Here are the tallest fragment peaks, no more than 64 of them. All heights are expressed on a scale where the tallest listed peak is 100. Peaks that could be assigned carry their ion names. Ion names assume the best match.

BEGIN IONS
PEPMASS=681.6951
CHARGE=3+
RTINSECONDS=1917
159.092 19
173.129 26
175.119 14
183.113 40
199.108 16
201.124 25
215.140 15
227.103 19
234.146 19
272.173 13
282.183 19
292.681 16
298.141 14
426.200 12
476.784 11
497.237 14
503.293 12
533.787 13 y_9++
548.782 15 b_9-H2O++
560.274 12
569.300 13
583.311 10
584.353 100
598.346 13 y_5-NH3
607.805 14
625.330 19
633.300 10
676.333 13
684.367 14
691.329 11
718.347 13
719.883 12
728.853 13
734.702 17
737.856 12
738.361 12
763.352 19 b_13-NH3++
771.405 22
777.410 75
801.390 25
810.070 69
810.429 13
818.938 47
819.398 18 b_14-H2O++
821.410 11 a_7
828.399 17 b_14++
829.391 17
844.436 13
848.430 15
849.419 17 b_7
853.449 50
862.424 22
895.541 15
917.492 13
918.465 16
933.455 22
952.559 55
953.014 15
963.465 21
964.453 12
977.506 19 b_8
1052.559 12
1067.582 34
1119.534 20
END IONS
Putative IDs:
#1 RTYEEGLKHEANNLQLK, 0.60

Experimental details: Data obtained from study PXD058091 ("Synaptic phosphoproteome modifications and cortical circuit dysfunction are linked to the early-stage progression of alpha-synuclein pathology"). The specimen is from Mus musculus. Enzyme: trypsin. Instrument: Orbitrap Fusion Lumos, HCD.